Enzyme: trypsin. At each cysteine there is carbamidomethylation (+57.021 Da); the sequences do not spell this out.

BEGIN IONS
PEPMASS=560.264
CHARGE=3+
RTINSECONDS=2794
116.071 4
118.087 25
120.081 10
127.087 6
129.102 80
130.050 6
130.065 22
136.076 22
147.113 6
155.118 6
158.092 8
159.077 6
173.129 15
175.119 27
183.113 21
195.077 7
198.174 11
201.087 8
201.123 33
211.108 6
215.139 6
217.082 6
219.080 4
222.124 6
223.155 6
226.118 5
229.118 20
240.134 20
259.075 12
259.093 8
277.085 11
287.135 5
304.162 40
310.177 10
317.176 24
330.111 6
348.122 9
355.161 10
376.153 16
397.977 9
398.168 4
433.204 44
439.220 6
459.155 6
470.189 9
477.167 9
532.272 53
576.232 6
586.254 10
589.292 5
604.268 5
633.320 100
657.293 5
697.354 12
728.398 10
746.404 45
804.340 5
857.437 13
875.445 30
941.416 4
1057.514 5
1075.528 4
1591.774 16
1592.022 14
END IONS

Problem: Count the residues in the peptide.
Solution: 14 residues.

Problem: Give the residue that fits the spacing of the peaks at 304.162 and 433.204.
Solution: The gap is 129.042, which matches glutamate (E), residue mass 129.043.

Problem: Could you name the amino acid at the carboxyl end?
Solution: The residue is arginine (R).

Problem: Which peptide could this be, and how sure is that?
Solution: EVVEM(+15.99)AEELTVEER (very strong)

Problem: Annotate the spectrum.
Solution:
m/z 175.119: y1+
m/z 304.162: y2+
m/z 433.204: y3+
m/z 532.272: y4+
m/z 633.320: y5+
m/z 746.404: y6+
m/z 875.445: y7+
m/z 1075.528: y9+
m/z 229.118: b2+
m/z 604.268: b5+
m/z 804.340: b7+
m/z 158.092: y1-NH3+
m/z 287.135: y2-NH3+
m/z 728.398: y6-H2O+
m/z 857.437: y7-H2O+
m/z 1057.514: y9-H2O+
m/z 211.108: b2-H2O+
m/z 310.177: b3-H2O+
m/z 439.220: b4-H2O+
m/z 586.254: b5-H2O+
m/z 657.293: b6-H2O+
m/z 201.123: a2+
m/z 201.087: int. AE
m/z 215.139: int. LT
m/z 219.080: int. M(+15.99)A
m/z 259.075: int. EM(+15.99)-H2O
m/z 259.093: int. EE
m/z 277.085: int. EM(+15.99)
m/z 330.111: int. EM(+15.99)A-H2O
m/z 348.122: int. EM(+15.99)A
m/z 376.153: int. VEM(+15.99)
m/z 477.167: int. EM(+15.99)AE

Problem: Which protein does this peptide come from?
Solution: 14-3-3 epsilon (Q9U491), residues 29 to 42.

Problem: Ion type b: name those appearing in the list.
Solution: b2, b5 and b7.

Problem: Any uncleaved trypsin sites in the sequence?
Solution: Zero missed sites.

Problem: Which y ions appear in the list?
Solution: y1, y2, y3, y4, y5, y6, y7 and y9.